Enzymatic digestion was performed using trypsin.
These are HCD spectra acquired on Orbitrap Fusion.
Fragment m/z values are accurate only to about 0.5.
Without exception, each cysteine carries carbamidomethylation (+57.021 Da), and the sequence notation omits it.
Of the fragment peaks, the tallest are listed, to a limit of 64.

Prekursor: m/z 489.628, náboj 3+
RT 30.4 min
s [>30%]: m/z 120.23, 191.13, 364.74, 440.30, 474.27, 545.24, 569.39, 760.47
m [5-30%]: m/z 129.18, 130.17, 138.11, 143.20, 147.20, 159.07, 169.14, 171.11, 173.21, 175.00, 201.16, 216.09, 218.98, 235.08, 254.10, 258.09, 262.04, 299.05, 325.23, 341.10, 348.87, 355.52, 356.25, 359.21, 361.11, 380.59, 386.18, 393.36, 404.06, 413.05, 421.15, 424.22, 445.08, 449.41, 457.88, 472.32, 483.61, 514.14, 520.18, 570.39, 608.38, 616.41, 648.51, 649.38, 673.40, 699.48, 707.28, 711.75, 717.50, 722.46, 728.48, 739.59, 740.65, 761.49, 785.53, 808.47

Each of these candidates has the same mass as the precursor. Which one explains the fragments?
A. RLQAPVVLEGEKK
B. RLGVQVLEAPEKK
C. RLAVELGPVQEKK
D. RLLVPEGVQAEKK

C, peptide RLAVELGPVQEKK. Matched fragment ions of the b and y series: 4 for A, 5 for B, 14 for C and 5 for D.

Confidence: firm
Assigned peaks: 129.18 a1 or y1-18; 147.20 y1; 364.74 y6^2+; 393.36 y7^2+; 440.30 b4; 569.39 b5; 570.39 b5 iso1; 728.48 y6; 785.53 y7